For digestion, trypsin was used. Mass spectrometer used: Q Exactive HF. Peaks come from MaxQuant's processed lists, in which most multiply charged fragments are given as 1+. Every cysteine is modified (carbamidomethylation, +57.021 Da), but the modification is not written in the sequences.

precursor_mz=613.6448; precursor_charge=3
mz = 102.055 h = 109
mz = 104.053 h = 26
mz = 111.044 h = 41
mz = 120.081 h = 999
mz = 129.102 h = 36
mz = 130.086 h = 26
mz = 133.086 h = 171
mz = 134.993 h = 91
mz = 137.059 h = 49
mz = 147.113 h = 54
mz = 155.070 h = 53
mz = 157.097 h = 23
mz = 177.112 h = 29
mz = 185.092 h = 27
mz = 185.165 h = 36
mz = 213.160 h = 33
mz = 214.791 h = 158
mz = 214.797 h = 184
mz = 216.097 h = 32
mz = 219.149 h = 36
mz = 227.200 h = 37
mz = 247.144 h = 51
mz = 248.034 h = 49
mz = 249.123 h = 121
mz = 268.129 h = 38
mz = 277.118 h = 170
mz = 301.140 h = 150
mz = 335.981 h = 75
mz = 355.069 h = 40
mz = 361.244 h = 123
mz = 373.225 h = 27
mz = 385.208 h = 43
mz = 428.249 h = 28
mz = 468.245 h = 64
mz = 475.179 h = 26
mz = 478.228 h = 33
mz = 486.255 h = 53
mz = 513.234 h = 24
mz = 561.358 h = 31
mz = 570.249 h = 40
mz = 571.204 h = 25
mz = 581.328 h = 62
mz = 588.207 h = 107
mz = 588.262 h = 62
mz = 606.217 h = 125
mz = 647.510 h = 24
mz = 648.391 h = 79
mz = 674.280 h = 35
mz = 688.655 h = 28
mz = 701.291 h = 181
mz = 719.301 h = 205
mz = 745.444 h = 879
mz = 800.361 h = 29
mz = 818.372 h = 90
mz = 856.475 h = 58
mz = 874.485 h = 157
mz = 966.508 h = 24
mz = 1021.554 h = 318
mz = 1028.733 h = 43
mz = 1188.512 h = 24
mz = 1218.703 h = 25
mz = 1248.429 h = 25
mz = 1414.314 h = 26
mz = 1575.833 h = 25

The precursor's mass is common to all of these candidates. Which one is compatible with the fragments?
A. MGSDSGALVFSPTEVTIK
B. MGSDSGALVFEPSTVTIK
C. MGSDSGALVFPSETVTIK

The answer is B.

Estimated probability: 99%
Fragment assignments: 102.055 -> imm. E; 104.053 -> imm. M; 120.081 -> imm. F; 129.102 -> y1-H2O; 130.086 -> y1-NH3; 147.113 -> y1; 157.097 -> internal PS-CO; 185.092 -> internal PS; 185.165 -> internal LV-CO; 213.160 -> internal LV; 216.097 -> internal SGA; 219.149 -> internal VF-CO; 247.144 -> internal VF; 249.123 -> internal FE-CO; 277.118 -> internal FE; 361.244 -> y3; 373.225 -> y7^2+; 385.208 -> internal PSTV; 486.255 -> internal PSTVT; 561.358 -> y5; 588.207 -> b7-H2O; 606.217 -> b7; 648.391 -> y6; 701.291 -> b8-H2O; 719.301 -> b8; 745.444 -> y7; 800.361 -> b9-H2O; 818.372 -> b9; 856.475 -> y8-H2O; 874.485 -> y8; 1021.554 -> y9